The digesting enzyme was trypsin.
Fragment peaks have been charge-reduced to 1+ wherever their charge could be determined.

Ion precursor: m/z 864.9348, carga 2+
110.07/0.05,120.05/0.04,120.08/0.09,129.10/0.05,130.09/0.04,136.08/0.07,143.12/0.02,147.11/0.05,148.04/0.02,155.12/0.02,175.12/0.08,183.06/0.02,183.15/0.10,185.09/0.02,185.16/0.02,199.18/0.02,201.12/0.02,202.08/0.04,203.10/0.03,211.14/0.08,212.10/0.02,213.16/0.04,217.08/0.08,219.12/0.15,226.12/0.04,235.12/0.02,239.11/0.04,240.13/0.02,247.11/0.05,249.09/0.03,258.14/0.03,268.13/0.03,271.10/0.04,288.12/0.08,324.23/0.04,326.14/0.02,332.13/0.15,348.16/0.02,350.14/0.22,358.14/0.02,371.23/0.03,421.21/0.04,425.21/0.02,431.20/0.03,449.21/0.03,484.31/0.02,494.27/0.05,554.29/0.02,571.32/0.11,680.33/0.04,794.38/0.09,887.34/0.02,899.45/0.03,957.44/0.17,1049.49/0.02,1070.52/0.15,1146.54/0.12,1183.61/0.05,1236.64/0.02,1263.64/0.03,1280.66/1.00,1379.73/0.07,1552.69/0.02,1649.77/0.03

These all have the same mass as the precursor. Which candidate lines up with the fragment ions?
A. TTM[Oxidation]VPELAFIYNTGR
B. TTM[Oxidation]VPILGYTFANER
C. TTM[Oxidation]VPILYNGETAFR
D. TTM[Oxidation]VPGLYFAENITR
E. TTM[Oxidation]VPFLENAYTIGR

Selected: C, TTM[Oxidation]VPILYNGETAFR.

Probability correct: 99%
Peak labels:
175.12 y1
494.27 y4
680.33 y6
794.38 y7
957.44 y8
1070.52 y9
1183.61 y10
1280.66 y11
1379.73 y12
203.10 b2
350.14 b3
449.21 b4
1263.64 y11-NH3
185.09 b2-H2O
332.13 b3-H2O
431.20 b4-H2O
421.21 a4
183.15 int(PI-CO)
211.14 int(PI)
219.12 int(M[Oxidation]V-CO)
247.11 int(M[Oxidation]V)
249.09 int(TM[Oxidation])
288.12 int(GET)
324.23 int(PIL)
348.16 int(TM[Oxidation]V)
120.08 imm. F
136.08 imm. Y